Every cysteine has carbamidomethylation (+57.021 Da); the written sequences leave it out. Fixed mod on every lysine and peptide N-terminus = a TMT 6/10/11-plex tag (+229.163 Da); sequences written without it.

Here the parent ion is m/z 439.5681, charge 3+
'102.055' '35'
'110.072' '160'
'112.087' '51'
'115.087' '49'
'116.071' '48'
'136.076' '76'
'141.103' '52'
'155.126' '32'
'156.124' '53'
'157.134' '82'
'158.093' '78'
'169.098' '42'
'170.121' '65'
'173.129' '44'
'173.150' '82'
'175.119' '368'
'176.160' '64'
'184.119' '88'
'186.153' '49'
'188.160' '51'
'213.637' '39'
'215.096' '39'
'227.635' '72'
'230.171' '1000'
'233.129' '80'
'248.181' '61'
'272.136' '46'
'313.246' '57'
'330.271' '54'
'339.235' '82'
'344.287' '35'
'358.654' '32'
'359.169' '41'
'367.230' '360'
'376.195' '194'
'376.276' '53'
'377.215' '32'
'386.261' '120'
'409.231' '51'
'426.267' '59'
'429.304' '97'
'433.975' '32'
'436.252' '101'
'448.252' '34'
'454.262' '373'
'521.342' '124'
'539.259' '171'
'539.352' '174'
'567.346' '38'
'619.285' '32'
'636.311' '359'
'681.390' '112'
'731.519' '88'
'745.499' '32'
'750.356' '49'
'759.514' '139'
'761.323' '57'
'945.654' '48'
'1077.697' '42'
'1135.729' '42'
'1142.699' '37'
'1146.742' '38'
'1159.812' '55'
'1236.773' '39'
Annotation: y1 = 175.12 | y3 = 376.20 | y4 = 539.26 | y5 = 636.31 | y6 = 750.36 | b1 = 367.23 | b1^2+ = 184.12 | b2 = 454.26 | b2^2+ = 227.64 | b3 = 567.35 | b4 = 681.39 | y1-NH3 = 158.09 | y2-NH3 = 272.14 | y3-NH3 = 359.17 | y5-NH3 = 619.29 | b2-H2O = 436.25 | a1 = 339.24 | a2 = 426.27 | a3 = 539.35 | H immonium = 110.07 | R-NH3 immonium = 112.09 | Y immonium = 136.08 | tag ion = 230.17
Hits:
* HSINPYSNR | 99%
Theoretical neutral mass: 1315.6836 Da
Explained intensity: 64%
Bonds covered: 7 of 8
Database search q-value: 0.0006
Protein's organism: Homo sapiens
Precursor neutral mass: 1315.682 Da
Residues whose order the peaks leave open: S7-N8

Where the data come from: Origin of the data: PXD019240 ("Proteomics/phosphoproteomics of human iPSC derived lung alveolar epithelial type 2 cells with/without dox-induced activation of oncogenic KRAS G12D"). The biological material was derived from Homo sapiens. Experimental condition: strain: iPSC line with NKX2-1 GFP and SFTPC tdTomato reporters; material: iPSC-derived alveolar epithelial type 2 cells; genotype: doxycycline-inducible KRAS G12D in AAVS1; extract: whole proteome; tmt mix: doxycycline vs vehicle. Proteins were proteolysed with trypsin. MS instrument: Q Exactive HF-X. Processing: isotope clusters collapsed and converted to charge 1; other peaks left as measured.